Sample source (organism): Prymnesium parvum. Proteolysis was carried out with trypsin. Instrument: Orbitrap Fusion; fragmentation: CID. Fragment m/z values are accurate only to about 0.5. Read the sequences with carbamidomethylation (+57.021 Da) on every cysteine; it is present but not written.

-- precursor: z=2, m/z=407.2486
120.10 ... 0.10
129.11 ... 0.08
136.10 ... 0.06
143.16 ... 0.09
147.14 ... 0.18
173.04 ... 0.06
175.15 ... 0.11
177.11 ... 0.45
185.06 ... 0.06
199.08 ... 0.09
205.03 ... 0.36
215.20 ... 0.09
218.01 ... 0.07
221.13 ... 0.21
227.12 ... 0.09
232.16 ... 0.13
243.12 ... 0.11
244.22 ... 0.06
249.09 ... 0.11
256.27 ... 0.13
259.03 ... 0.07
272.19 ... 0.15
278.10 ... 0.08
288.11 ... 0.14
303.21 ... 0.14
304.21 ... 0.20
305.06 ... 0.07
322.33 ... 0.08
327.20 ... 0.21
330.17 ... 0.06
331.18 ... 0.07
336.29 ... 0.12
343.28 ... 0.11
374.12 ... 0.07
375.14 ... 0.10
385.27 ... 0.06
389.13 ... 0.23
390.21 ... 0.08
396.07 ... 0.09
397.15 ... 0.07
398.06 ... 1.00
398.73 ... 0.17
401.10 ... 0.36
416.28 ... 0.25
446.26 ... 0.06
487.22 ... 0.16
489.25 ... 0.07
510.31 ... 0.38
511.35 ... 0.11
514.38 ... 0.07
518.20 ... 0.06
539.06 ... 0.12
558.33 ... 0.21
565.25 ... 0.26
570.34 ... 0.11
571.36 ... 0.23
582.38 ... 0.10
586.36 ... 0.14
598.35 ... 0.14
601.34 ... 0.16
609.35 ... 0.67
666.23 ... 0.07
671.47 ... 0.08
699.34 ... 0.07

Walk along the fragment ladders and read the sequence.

The precursor at m/z 407.2486, charge 2+, has a neutral mass of 812.483 Da.

Start at 19.018 (water plus a proton) and follow the y series from the C-terminus:
y1 175.15: +156.13 = R
y2 232.16: +57.01 = G
y3 303.21: +71.05 = A
y4 416.28: +113.07 = L/I
y5 487.22: +70.94 = A
y6 558.33: +71.11 = A
y7 671.47: +113.14 = L/I
From the last y ion up to MH+: 142.02 = perhaps A + A

b ladder, starting at 1.007 for a proton, read from the N-terminus:
b2 143.16: +142.15 = perhaps A + A
b3 256.27: +113.11 = L/I
b4 327.20: +70.93 = A
b? 582.38: +255.18 = possibly R + V
How far from the last b ion to MH+ minus water? 213.10 = possibly G + R, or N + V

Combined: [142.15]LAALAGR. These steps give only the mass of each gap. Any L could be I.

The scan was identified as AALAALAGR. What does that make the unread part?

The gap of 142.15 is AA, calculated 142.074.
Peptide mass: 812.487 Da (calculated).

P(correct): 99%
Fragment annotation:
y1	175.15
y2	232.16
y3	303.21
y4	416.28
y5	487.22
y6	558.33
y7	671.47
y7 2+	336.29
b2	143.16
b3	256.27
b4	327.20
b7	582.38
precursor-H2O 2+	398.06